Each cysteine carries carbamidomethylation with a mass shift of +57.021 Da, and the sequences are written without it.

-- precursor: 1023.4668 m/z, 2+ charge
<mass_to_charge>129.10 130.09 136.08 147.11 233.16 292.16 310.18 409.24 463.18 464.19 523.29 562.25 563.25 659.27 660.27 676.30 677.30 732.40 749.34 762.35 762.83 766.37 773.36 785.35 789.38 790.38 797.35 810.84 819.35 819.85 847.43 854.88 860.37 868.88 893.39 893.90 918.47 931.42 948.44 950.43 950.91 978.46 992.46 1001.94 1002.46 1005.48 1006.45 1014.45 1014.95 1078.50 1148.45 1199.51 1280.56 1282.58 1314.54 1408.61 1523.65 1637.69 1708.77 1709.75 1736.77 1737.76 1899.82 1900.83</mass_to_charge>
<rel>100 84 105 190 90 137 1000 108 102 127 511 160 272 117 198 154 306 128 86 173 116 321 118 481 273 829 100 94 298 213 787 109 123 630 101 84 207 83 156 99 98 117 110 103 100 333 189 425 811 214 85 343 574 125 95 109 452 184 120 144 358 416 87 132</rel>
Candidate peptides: {"FLTDRVDACSDQDNVYK": "99%"}
Calculated monoisotopic mass: 2044.9160 Da
Share of listed intensity explained: 65%
Cleavages seen: 12 of 16
Observed mass: 2044.919 Da
Order not shown by the fragments: F1-L2, T3-D4, R5-V6, S10-D11
Annotation: 129.10 (y1-H2O), 130.09 (y1-NH3), 136.08 (immonium Y), 147.11 (y1), 233.16 (a2), 292.16 (y2-H2O), 310.18 (y2), 409.24 (y3), 523.29 (y4), 732.40 (b6), 749.34 (y6-NH3), 766.37 (y6), 785.35 (y13(2+)), 810.84 (b14-NH3(2+)), 819.35 (b14(2+)), 847.43 (b7), 860.37 (b15-NH3(2+)), 868.88 (b15(2+)), 893.39 (y15(2+)), 918.47 (b8), 950.43 (b16(2+)), 1014.45 (p-H2O(2+)), 1014.95 (p-NH3(2+)), 1078.50 (b9), 1199.51 (y10), 1280.56 (b11), 1314.54 (y11), 1408.61 (b12), 1523.65 (b13), 1637.69 (b14), 1736.77 (b15), 1737.76 (b15+i), 1899.82 (b16), 1900.83 (b16+i)

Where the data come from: Recorded for this sample: run type: standard. The spectra were recorded with HCD fragmentation. Material: synthetic peptides.